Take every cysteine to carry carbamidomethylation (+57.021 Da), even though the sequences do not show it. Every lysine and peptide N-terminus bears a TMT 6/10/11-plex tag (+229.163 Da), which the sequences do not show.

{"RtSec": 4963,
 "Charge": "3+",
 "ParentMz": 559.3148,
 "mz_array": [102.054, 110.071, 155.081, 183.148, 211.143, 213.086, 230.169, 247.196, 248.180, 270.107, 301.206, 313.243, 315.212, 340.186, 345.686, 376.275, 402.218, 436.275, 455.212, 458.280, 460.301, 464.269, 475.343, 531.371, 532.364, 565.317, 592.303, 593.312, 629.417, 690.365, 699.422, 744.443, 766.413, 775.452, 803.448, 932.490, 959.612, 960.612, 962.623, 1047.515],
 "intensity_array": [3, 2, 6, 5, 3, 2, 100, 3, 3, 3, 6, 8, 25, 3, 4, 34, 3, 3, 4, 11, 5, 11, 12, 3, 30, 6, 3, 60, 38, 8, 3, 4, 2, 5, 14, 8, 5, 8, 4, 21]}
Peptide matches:
* AYEPLEDPGVK	0.99
Formula: C71[13C]8H124N14[15N]2O23
Precursor error: -0.5 ppm
Share of listed intensity explained: 86%
From protein: Transaldolase (TALDO1, A0ABI7W701)
Organism: Felis catus
Measured neutral mass: 1674.923 Da
Order not shown by the fragments: none
Explained peaks: {"whole tag": 230.169, "b3": 593.312, "y4": 629.417, "y1": 376.275, "y3": 532.364, "y4++": 315.212, "b7": 1047.515, "b5": 803.448, "y2": 475.343, "b2": 464.269, "b4": 690.365, "b6": 932.490, "a3": 565.317, "int PG": 155.081, "b1": 301.206, "a5": 775.452, "int PL-CO": 183.148, "int PLED": 455.212, "y5": 744.443, "imm(E)": 102.054, "int DPG": 270.107, "int PL": 211.143, "int EPL": 340.186, "a2": 436.275, "int DP": 213.086}

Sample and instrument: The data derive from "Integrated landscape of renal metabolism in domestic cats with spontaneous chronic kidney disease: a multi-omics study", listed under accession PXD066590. The sample was obtained from Felis catus. Conditions of this sample: material: kidney cortex. Protease: trypsin. The peptides were measured on Orbitrap Fusion Lumos.